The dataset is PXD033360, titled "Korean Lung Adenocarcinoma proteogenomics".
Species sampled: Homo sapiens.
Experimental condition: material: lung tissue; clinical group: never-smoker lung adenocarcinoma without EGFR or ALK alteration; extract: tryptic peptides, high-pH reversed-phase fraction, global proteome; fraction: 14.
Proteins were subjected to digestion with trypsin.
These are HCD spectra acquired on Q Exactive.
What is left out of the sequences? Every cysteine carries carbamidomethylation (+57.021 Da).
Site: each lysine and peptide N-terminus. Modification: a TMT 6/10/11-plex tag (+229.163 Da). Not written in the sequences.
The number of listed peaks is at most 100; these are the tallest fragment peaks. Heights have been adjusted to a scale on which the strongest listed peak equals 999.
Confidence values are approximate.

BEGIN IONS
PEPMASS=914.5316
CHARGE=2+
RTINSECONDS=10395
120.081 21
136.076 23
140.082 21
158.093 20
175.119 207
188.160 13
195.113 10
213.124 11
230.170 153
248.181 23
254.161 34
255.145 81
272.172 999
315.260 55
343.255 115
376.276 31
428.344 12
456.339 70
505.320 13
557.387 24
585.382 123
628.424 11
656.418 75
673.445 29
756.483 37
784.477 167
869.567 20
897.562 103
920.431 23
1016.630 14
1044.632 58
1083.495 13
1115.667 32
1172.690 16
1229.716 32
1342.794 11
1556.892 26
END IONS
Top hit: LLEAQLFAGGIVDPR
Assignment confidence: 99%
Elemental formula: C81[13C]4H139N20[15N]O23
Precursor error: +1.6 ppm
Intensity explained: 92%
Bonds covered: 13 of 14
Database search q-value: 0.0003
Source protein: Microtubule-actin cross-linking factor 1, isoforms 1/2/3/4/5 (MACF1, Q9UPN3)
Taxon: Homo sapiens
Residues the ladder does not order: V12-D13
Marked peaks: y2 (272.172), y1 (175.119), b5 (784.477), tag ion (230.170), b3 (585.382), b1 (343.255), b6 (897.562), y2-NH3 (255.145), b4 (656.418), b2 (456.339), b7 (1044.632), a1 (315.260), a5 (756.483), y2-H2O (254.161), b10 (1229.716), b8 (1115.667), b13 (1556.892), a3 (557.387), imm(F) (120.081), y1-NH3 (158.093), a6 (869.567), b9 (1172.690), a7 (1016.630), a2 (428.344), a4 (628.424), b11 (1342.794)